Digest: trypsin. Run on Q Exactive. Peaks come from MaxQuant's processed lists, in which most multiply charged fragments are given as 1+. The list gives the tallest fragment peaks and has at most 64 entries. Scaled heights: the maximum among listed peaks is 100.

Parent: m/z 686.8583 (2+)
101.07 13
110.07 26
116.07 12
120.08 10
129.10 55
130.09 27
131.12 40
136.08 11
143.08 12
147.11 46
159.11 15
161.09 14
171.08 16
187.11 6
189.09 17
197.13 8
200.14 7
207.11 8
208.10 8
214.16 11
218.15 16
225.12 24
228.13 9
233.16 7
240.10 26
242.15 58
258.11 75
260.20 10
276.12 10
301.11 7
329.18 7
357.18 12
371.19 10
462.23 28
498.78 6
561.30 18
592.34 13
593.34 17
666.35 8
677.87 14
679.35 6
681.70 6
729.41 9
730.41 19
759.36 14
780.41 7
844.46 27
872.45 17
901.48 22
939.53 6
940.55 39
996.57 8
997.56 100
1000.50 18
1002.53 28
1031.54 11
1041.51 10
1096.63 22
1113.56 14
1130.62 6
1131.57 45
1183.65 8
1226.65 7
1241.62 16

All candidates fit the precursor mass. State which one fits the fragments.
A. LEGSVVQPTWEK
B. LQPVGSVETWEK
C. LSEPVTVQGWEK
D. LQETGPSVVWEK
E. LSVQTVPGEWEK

Answer: D (LQETGPSVVWEK).

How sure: 99%
Annotated peaks: 147.11 [y1]; 462.23 [y3]; 561.30 [y4]; 844.46 [y7]; 901.48 [y8]; 1002.53 [y9]; 1131.57 [y10]; 242.15 [b2]; 371.19 [b3]; 129.10 [y1-18]; 130.09 [y1-17]; 1113.56 [y10-18]; 1241.62 [y11-18]; 225.12 [b2-17]; 214.16 [a2]; 101.07 [imm. Q]